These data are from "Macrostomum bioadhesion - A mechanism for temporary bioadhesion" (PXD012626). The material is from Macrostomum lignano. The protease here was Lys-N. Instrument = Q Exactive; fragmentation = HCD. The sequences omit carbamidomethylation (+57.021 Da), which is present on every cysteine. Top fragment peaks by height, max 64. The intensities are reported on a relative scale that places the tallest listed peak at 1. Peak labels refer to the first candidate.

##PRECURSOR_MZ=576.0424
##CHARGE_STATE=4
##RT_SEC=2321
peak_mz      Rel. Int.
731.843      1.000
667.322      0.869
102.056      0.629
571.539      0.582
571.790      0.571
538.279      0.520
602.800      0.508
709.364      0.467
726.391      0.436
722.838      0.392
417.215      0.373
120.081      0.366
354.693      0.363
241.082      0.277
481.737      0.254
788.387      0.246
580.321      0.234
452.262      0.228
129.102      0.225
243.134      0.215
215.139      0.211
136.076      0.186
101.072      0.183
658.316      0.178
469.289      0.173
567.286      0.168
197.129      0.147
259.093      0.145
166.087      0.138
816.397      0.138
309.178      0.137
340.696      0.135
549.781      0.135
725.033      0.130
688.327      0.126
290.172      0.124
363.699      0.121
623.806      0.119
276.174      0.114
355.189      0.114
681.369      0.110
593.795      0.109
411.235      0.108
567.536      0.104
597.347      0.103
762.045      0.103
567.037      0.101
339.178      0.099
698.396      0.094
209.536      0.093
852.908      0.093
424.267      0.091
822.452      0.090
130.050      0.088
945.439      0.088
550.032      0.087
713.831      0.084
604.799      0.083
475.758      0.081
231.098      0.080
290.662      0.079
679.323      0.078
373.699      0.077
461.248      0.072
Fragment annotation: 461.25 -> y4, 309.18 -> y5(2+) +R, 373.70 -> y6(2+) +E, 417.22 -> y7(2+) +S, 481.74 -> y8(2+) +E, 538.28 -> y9(2+) +L, 602.80 -> y10(2+) +E, 667.32 -> y11(2+) +E, 731.84 -> y12(2+) +E, 788.39 -> y13(2+) +L, 852.91 -> y14(2+) +E, 725.03 -> y18(3+), 469.29 -> b4, 597.35 -> b5 +Q, 726.39 -> b6 +E, 363.70 -> b6(2+), 816.40 -> y7-NH3, 945.44 -> y8-NH3, 593.80 -> y10-H2O(2+), 658.32 -> y11-H2O(2+), 722.84 -> y12-H2O(2+), 339.18 -> b3-NH3, 452.26 -> b4-NH3, 580.32 -> b5-NH3, 290.17 -> b5-H2O(2+), 290.66 -> b5-NH3(2+), 709.36 -> b6-NH3, 354.69 -> b6-H2O(2+), 355.19 -> b6-NH3(2+), 822.45 -> b7-NH3, 411.24 -> b7-H2O(2+), 475.76 -> b8-H2O(2+), 604.80 -> b10-H2O(2+), 101.07 -> a1, 698.40 -> a6, 571.54 -> precursor-H2O(4+), 571.79 -> precursor-NH3(4+), 215.14 -> internal EL-CO, 231.10 -> internal EE-CO, 241.08 -> internal EE-H2O, 243.13 -> internal EL, 259.09 -> internal EE, 102.06 -> immonium E
Leading candidate: QARIQELEEELESERQARS
Conf.: firm, 99%
Elemental formula: C93H157N31O37
Share of listed intensity explained: 80%
Bond coverage: 13 of 18
Precursor neutral mass: 2300.140 Da